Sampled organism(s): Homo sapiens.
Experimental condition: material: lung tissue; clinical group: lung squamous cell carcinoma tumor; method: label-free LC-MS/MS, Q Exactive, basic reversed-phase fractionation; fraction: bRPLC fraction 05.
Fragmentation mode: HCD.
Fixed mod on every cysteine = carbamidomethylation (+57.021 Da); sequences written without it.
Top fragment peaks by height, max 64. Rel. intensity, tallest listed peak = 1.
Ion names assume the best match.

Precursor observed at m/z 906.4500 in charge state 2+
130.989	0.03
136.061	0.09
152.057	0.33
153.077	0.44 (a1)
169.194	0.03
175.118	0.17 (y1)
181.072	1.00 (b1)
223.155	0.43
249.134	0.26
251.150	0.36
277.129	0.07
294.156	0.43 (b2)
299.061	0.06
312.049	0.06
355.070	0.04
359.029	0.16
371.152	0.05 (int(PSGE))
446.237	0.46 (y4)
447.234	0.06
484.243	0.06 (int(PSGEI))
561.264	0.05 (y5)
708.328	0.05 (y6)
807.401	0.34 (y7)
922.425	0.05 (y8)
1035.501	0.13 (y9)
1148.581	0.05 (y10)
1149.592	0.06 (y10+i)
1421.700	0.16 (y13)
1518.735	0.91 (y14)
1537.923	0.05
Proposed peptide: (+43.01)-HLPSGEILDVFDAAER 99%
Monoisotopic mass: 1810.8850 Da
Mass error: +0.3 ppm
Share of listed intensity explained: 68%
Bond coverage: 11 of 15
Organism: Homo sapiens
Observed mass: 1810.885 Da